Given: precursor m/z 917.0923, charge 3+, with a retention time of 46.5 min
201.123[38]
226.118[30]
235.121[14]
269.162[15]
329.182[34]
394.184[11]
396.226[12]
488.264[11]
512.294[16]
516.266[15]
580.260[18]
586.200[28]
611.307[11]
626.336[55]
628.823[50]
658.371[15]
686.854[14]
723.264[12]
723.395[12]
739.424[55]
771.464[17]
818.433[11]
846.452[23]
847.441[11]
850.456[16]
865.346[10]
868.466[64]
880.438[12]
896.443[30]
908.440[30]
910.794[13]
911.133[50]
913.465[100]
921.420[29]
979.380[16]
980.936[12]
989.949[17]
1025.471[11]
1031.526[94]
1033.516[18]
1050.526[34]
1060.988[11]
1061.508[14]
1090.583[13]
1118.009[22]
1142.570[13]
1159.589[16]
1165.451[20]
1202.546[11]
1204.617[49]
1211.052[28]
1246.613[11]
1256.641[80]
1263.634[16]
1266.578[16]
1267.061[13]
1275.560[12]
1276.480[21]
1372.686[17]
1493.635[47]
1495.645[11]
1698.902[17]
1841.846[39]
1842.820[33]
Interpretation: SLQWNAAHPEEDDPQYEINSRHL (prob. 99%)
Mods: none | Formula: C119H173N35O41 | Error: +0.8 ppm | Backbone bonds with an ion: 15 of 22 | From protein: Pupal cuticle protein Edg-78E (HERILL_LOCUS13163, A0A7R8YZN9) | Residues: 113-135 | Observed mass: 2748.255 Da | Residues whose order the peaks leave open: S1-L2, P9-D13, S20-R21, H22-L23
Matched peaks:
m/z 269.162: y2 +HL
m/z 512.294: y4 +SR
m/z 626.336: y5 +N
m/z 739.424: y6 +I
m/z 868.466: y7 +E
m/z 1031.526: y8 +Y
m/z 516.266: y8++
m/z 1159.589: y9 +Q
m/z 1256.641: y10 +P
m/z 628.823: y10++
m/z 1841.846: y15
m/z 921.420: y15++
m/z 989.949: y16++ +H
m/z 1025.471: y17++ +A
m/z 1060.988: y18++ +A
m/z 1118.009: y19++ +N
m/z 1211.052: y20++ +W
m/z 201.123: b2 +SL
m/z 329.182: b3 +Q
m/z 908.440: b8
m/z 1493.635: b13
m/z 850.456: y7-H2O
m/z 1142.570: y9-NH3
m/z 980.936: y16-H2O++
m/z 1202.546: y20-NH3++
m/z 1266.578: y21-NH3++
m/z 226.118: int(PQ)
m/z 235.121: int(HP)
m/z 394.184: int(NAAH)
m/z 586.200: int(PEEDD)

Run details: Sample species: Hermetia illucens. Whole larvae collected 24 h after injection were ground in liquid nitrogen and lysed in 8 M urea with protease inhibitor, sonicated and centrifuged; peptides were collected by ultrafiltration and analysed by EASY-nLC 1200 nanoLC-MS/MS on a Q Exactive HF-X. Conditions of this sample: material: whole larvae; time: fifth-instar larvae, 24 h after challenge; treatment: untreated control; extract: 8 M urea lysate, ultrafiltration filtrate (peptides). Undigested sample; no protease applied. Spectra were recorded on Q Exactive HF-X using HCD fragmentation.